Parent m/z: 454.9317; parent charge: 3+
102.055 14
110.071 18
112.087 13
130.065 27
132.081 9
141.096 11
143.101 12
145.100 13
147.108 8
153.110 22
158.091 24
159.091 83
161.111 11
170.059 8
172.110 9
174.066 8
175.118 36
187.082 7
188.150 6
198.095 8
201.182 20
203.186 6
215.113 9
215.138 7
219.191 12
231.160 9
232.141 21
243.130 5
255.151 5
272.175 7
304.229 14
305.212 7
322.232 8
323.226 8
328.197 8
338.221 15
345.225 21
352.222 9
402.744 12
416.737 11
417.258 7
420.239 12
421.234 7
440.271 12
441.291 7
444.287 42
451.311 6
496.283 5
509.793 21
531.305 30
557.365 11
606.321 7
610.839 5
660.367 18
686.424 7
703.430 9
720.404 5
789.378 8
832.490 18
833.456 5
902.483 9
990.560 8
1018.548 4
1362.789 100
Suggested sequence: [iTRAQ8plex]-RLEEWLGR
Reliability: secure, 99%
Modified residues: an iTRAQ 8-plex tag on the N-terminus | Formula: C54[13C]7H99N18[15N]O16 | Calculated mass: 1361.7722 Da | Error: +0.8 ppm | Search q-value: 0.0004 | From protein: Methionine--tRNA ligase, cytoplasmic (MARS1, P56192) | Location: 460-467 | Precursor neutral mass: 1361.773 Da | Order not fixed by the main ion series: none
Annotation: 102.055 is Imm-E, 112.087 is Imm-R-NH3, 158.091 is y(1)-NH3, 159.091 is Imm-W, 175.118 is y(1), 215.113 is y(2)-NH3, 231.160 is b(1)++, 232.141 is y(2), 305.212 is whole tag, 328.197 is y(3)-NH3, 345.225 is y(3), 352.222 is b(3)++, 416.737 is b(4)++, 509.793 is b(5)++, 531.305 is y(4), 557.365 is b(2)-NH3, 686.424 is b(3)-NH3, 703.430 is b(3), 789.378 is y(6), 832.490 is b(4), 902.483 is y(7), 990.560 is a(5), 1018.548 is b(5)

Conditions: Sample from Homo sapiens. Conditions of this sample: strain: Calu-3; material: cells. The protease here was trypsin. Data acquired on TripleTOF 5600.